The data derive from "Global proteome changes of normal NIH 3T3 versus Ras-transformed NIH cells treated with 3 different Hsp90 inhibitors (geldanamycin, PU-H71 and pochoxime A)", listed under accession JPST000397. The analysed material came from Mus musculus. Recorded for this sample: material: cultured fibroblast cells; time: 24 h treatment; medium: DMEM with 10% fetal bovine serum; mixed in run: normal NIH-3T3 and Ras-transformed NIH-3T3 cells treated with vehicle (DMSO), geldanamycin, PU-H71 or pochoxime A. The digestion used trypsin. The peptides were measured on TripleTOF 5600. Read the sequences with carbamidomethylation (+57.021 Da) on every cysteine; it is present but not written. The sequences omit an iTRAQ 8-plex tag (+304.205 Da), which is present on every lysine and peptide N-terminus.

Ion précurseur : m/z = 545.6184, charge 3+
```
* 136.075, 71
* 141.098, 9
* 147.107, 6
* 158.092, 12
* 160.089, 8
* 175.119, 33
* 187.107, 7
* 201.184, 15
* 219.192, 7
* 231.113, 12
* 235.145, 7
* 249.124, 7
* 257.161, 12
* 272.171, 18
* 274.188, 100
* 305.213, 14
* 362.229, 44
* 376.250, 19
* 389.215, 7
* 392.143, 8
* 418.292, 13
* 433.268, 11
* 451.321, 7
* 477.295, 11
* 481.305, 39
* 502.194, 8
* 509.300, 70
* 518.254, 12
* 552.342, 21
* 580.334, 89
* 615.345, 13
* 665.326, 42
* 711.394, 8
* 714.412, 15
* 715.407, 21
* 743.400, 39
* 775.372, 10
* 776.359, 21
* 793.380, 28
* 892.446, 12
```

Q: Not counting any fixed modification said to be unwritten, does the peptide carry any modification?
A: No modifications to list.

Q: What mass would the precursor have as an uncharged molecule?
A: Applying (m/z − 1.00728) × 3 yields 1633.833 Da.

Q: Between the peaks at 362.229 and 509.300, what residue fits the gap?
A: Subtraction gives 147.071, which matches the residue mass of phenylalanine (F) (147.068).

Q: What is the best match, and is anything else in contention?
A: GFAYVQFEDVR
Posterior probability: 0.99

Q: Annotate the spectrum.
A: 136.075 Imm-Y, 158.092 y(1)-NH3, 175.119 y(1), 257.161 y(2)-NH3, 274.188 y(2), 305.213 tag ion, 362.229 b(1), 389.215 y(3), 392.143 internal FED, 481.305 a(2), 509.300 b(2), 518.254 y(4), 552.342 a(3), 580.334 b(3), 665.326 y(5), 715.407 a(4), 743.400 b(4), 775.372 y(6)-H2O, 776.359 y(6)-NH3, 793.380 y(6), 892.446 y(7)

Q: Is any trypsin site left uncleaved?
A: No, none.

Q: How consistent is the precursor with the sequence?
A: The mass error is -4.5 ppm, as the calculated m/z is 545.6208.

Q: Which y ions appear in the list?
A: y1, y2, y3, y4, y5, y6 and y7.

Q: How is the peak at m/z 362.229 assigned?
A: The peak at m/z 362.229 is the ion b(1), which here means the first residue (G), charge 1+.